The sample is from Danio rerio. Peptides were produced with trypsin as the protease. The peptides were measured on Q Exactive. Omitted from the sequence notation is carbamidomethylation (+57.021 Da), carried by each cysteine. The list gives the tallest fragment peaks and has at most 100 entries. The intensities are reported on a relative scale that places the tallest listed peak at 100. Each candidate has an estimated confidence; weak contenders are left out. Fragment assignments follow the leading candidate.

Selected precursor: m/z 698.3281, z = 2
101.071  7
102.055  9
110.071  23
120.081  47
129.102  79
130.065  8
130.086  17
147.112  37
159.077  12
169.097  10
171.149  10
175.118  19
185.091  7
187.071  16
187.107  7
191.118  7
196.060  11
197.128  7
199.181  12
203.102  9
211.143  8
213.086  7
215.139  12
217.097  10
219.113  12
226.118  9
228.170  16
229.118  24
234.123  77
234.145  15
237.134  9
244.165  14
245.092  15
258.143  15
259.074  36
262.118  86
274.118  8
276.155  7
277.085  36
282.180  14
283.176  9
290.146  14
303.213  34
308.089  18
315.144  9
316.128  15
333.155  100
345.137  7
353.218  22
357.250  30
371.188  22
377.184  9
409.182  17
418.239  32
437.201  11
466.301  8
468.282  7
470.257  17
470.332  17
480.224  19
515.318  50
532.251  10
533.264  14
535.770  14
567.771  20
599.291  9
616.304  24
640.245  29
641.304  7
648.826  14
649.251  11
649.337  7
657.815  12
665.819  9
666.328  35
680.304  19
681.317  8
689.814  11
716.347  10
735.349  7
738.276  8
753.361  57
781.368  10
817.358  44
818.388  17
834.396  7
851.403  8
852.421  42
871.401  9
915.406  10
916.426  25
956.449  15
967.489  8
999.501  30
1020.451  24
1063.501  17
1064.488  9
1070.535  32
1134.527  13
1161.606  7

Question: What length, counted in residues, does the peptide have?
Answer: Number of residues: 11.

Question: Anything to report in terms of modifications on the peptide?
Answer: Yes, namely oxidation on M7.

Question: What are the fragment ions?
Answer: y1 +K 147.11; y2 +R 303.21; y3 +D 418.24; y4 +D 533.26; y5 +M(+15.99) 680.30; y6 +H 817.36; y6 2+ 409.18; y7 +V 916.43; y8 +F 1063.50; y8 2+ 532.25; y9 +A 1134.53; y9 2+ 567.77; y10 2+ +F 641.30; b2 +NF 262.12; b3 +A 333.16; b4 +F 480.22; b6 +VH 716.35; y1-H2O 129.10; y1-NH3 130.09; y5-CH4SO 616.30; y6-CH4SO 753.36; y6-CH4SO 2+ 377.18; y8-CH4SO 999.50; y9-CH4SO 1070.54; y9-CH4SO 2+ 535.77; b2-NH3 245.09; b3-H2O 315.14; b3-NH3 316.13; a2 234.12; p-CH4SO 2+ 666.33; p-NH3 2+ 689.81; Imm-H 110.07; Imm-F 120.08

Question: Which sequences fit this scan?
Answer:
#1 NFAFVHM(+15.99)DDRK [0.99]

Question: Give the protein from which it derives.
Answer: RNA-binding motif protein 4.3 (rbm4.3, Q6NXC1), residues 36 to 46.